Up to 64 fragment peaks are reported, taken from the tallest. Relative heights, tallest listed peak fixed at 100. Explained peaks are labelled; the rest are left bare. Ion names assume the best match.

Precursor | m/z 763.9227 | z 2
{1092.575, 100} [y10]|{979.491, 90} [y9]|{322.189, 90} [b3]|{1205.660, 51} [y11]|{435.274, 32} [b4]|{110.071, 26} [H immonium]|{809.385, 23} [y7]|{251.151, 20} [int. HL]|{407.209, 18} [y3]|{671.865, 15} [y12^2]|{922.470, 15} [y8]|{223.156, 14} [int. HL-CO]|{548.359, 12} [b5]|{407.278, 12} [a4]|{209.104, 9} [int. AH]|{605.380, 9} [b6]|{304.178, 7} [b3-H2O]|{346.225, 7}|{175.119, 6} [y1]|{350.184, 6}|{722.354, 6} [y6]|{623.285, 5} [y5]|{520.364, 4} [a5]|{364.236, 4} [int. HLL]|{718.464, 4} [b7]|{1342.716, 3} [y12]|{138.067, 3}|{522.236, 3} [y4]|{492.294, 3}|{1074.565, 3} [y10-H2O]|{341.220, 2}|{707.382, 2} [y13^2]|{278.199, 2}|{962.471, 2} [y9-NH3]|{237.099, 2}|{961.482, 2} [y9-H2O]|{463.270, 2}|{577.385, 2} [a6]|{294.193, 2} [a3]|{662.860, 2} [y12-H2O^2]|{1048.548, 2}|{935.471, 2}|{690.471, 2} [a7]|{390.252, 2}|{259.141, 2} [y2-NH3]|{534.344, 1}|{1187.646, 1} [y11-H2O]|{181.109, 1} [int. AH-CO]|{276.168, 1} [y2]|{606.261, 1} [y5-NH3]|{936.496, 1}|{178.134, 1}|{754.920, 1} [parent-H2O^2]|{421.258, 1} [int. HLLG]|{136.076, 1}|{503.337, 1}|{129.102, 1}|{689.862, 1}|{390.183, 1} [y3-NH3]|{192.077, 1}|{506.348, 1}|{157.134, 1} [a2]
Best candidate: IAHLLGLSVTDMTR
Match confidence: 0.99
Mods: none
Calculated monoisotopic mass: 1525.8286 Da
Intensity explained: 93%
Bonds covered: 13 of 13
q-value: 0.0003
Residues the ladder does not order: none

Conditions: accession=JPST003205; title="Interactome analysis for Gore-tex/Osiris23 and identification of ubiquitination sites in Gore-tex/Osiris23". Sample organism: Drosophila melanogaster. Recorded for this sample: strain: Schneider 2 (S2) cells; material: cultured cells; medium: Sf-900II serum-free medium. Protease for the digest: trypsin.